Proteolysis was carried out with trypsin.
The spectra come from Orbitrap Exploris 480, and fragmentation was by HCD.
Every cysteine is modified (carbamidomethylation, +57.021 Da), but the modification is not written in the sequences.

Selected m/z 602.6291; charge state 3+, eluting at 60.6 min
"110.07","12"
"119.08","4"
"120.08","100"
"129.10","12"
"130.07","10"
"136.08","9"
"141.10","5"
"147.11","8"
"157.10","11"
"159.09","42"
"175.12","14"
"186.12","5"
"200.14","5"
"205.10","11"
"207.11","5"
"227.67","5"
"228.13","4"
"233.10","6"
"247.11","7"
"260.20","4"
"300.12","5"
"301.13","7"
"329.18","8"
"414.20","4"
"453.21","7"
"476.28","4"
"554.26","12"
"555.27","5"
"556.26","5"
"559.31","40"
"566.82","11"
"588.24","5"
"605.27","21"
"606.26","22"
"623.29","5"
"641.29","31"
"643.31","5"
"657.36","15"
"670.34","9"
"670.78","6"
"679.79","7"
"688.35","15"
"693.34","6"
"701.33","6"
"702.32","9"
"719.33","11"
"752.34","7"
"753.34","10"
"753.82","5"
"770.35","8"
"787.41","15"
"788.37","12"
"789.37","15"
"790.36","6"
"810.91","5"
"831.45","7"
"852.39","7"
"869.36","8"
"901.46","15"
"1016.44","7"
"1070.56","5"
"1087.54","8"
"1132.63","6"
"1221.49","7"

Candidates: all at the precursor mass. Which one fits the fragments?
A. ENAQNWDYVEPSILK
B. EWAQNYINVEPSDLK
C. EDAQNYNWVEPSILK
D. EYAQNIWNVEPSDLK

Select D (EYAQNIWNVEPSDLK).

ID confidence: 99%
Peaks accounted for: y1-18 at 129.10, Y immonium at 136.08, y1 at 147.11, W immonium at 159.09, y2 at 260.20, int(PSD) at 300.12, y5 at 559.31, b5-18 at 588.24, y6-18 at 670.34, y6 at 688.35, b6-18 at 701.33, b6 at 719.33, y7 at 787.41, y8 at 901.46, y9 at 1087.54